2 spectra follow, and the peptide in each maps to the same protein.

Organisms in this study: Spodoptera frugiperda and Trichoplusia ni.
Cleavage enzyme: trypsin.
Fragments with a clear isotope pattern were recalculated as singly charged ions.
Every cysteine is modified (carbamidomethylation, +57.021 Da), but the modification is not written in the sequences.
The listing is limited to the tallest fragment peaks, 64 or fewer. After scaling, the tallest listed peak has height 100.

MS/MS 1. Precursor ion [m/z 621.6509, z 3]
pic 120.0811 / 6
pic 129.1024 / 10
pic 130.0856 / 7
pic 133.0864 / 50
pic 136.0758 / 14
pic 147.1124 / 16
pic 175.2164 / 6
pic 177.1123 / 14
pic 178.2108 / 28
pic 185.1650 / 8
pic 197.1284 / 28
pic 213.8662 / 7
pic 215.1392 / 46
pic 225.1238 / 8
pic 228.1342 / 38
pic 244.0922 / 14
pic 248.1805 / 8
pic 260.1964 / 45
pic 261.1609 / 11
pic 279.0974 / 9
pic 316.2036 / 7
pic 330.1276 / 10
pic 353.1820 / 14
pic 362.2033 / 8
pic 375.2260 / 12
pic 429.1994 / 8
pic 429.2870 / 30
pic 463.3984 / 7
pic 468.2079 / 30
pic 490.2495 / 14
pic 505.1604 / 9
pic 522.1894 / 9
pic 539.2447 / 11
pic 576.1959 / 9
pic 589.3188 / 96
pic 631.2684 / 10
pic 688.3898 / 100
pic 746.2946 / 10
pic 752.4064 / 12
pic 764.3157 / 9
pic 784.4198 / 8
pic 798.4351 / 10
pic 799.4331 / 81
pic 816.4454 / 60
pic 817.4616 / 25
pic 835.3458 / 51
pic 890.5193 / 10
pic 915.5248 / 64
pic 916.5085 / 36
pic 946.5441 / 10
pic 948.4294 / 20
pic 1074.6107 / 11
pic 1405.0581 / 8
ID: EIQDYDAIVQVVDDLK - 0.99
Assigned peaks: 688.39 y6 | 589.32 y5 | 816.45 y7 | 835.35 b7 | 215.14 a2 | 260.20 y2 | 228.13 internal VQ | 468.21 b4-H2O | 948.43 b8 | 147.11 y1 | 136.08 immonium Y | 490.25 y4 | 353.18 b3-H2O | 244.09 internal QD | 375.23 y3 | 129.10 y1-H2O | 746.29 b6-H2O | 798.44 y7-H2O | 330.13 internal VDD | 631.27 b5-H2O | 764.32 b6 | 279.10 internal DY | 429.20 internal VVDD | 225.12 b2-H2O | 130.09 y1-NH3

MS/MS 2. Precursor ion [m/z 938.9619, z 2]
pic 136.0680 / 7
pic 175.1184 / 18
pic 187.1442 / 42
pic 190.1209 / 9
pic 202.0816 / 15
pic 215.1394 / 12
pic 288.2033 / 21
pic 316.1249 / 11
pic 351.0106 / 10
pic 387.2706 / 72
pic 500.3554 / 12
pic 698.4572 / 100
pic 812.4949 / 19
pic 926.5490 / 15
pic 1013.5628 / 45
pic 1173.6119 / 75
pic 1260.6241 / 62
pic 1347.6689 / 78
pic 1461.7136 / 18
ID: TLSNNSSCSNNPTIVIR - 0.99
Assigned peaks: 698.46 y6 | 1347.67 y12 | 1173.61 y10 | 387.27 y3 | 1260.62 y11 | 1013.56 y9 | 187.14 a2 | 288.20 y2 | 812.49 y7 | 1461.71 y13 | 175.12 y1 | 926.55 y8 | 202.08 internal SN | 500.36 y4 | 215.14 b2 | 316.12 internal SNN

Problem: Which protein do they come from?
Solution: mitogen-activated protein kinase kinase kinase (LOC113497144, A0A7E5VVH1, Trichoplusia ni).

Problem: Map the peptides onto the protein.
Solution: EIQDYDAIVQVVDDLK (261-276), TLSNNSSCSNNPTIVIR (1366-1382).

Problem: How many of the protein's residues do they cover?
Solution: 2% of the protein: 33 of 1403 residues.